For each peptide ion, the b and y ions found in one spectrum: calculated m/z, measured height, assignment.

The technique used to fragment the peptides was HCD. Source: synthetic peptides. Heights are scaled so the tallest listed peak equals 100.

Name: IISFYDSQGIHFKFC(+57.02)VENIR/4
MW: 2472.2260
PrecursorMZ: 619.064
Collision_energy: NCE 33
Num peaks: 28
175.119 20 y1
227.175 41 b2
288.203 3 y2
402.246 9 y3
531.289 11 y4
533.279 10 y8^2
578.963 5 y14^3
606.813 13 y9^2
617.305 4 y15^3
630.357 13 y5
671.660 17 y16^3
675.343 54 y10^2
720.683 3 y17^3
731.885 5 y11^2
760.396 41 y12^2
790.388 19 y6
824.425 9 y13^2
842.430 12 b14^2
867.941 82 y14^2
925.454 80 y15^2
937.456 36 y7
1006.986 100 y16^2
1065.551 28 y8
1080.520 14 y17^2
1124.036 5 y18^2
1124.562 11 b10
1212.619 25 y9
1349.678 13 y10

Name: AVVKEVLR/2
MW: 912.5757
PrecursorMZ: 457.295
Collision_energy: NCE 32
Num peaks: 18
171.113 54 b2
175.119 16 y1
270.181 5 b3
288.203 5 y2
313.697 1 b6^2
322.708 31 y5^2
370.239 1 b7^2
372.242 41 y6^2
387.271 20 y3
398.276 1 b4
421.777 11 y7^2
516.314 81 y4
527.319 3 b5
626.387 3 b6
644.409 100 y5
739.471 1 b7
743.477 91 y6
842.546 3 y7

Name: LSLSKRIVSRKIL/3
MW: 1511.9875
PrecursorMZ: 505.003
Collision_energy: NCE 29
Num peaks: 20
132.102 2 y1
187.144 1 y3^2
201.123 11 b2
245.186 1 y2
343.221 1 b6^2
399.763 1 b7^2
401.239 1 b4
449.298 1 b8^2
492.837 1 y8^2
556.885 5 y9^2
570.864 1 b10^2
600.401 33 y10^2
616.414 2 y5
634.912 2 b11^2
656.943 63 y11^2
685.436 1 b6
691.454 7 b12^2
700.459 100 y12^2
715.482 1 y6
828.567 1 y7